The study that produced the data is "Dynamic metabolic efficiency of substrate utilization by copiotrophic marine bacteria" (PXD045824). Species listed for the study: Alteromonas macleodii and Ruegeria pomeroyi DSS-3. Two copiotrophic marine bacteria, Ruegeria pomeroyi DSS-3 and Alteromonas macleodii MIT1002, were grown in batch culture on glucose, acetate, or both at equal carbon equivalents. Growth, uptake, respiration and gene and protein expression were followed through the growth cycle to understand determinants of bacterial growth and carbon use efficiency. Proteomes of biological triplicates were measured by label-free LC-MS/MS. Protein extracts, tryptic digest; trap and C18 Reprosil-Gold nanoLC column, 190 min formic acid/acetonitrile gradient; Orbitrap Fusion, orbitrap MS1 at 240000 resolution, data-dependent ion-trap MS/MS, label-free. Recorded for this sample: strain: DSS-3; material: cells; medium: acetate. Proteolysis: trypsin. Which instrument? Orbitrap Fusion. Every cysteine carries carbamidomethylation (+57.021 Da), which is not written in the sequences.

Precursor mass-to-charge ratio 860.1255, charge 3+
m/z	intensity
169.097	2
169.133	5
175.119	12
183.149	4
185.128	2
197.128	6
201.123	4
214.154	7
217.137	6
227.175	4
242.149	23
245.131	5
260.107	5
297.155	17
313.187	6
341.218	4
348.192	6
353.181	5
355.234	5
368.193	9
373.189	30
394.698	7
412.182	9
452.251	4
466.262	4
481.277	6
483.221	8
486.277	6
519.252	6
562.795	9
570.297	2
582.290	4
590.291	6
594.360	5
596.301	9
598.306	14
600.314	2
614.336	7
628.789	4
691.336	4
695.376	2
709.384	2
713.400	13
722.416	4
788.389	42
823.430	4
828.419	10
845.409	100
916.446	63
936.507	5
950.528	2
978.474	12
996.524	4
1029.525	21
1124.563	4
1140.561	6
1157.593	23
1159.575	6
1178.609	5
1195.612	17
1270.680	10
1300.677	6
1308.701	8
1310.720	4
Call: LMQLGAVDPAQALIQLAGPTASQER
Confidence in the match: 99%
Modifications: none
Elemental formula: C111H188N32O36S
Calculated mass: 2577.3585 Da
Mass error: -1.5 ppm
Explained intensity: 79%
Bonds covered: 19 of 24
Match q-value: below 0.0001
From protein: Antifreeze glycopeptide polyprotein (SPO1633, Q5LSY1)
Residues: 130-154
Neutral mass: 2577.355 Da
Explained peaks: y1 = 175.119, y4 = 519.252, y5 = 590.291, y6 = 691.336, y7 = 788.389, y7 2+ = 394.698, y8 = 845.409, y9 = 916.446, y10 = 1029.525, y11 = 1157.593, y12 = 1270.680, b2 = 245.131, b3 = 373.189, b4 = 486.277, b6 = 614.336, b7 = 713.400, b8 = 828.419, b10 = 996.524, b11 = 1124.563, b12 = 1195.612, b13 = 1308.701, y11-NH3 = 1140.561, y11-H2O 2+ = 570.297, a2 = 217.137, internal-PA = 169.097, internal-AL = 185.128, internal-QL-CO = 214.154, internal-LI = 227.175, internal-QL = 242.149, internal-MQ = 260.107, internal-PAQ = 297.155, internal-QAL = 313.187, internal-LGAV = 341.218, internal-LIQ = 355.234, internal-PAQA = 368.193, internal-DPAQ = 412.182, internal-PAQAL = 481.277, internal-PAQALI = 594.360